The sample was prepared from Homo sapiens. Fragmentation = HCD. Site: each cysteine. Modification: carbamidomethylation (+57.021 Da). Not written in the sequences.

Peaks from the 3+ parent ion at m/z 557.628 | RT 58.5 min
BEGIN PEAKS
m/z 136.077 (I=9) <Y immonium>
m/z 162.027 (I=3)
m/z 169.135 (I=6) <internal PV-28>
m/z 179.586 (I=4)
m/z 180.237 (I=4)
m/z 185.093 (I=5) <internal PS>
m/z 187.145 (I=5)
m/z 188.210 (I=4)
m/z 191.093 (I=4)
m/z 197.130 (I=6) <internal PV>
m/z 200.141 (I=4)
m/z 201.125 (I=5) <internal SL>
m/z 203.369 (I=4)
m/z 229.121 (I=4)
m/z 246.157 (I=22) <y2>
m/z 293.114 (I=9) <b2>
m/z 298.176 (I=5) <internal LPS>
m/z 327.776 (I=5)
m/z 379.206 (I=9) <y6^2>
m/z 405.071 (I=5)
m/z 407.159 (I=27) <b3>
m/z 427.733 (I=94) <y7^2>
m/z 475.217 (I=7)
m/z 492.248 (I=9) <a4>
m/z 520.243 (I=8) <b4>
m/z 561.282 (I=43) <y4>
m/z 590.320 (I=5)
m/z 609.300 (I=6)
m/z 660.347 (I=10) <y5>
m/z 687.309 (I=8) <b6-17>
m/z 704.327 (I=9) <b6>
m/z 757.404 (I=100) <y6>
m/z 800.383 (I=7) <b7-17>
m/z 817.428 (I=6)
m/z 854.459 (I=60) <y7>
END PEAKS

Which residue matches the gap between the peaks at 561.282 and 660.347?
The distance between the peaks is 99.065, which fits the residue mass of valine (V), 99.068.

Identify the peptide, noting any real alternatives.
{"YENLPSLPPVWEAR": 0.99}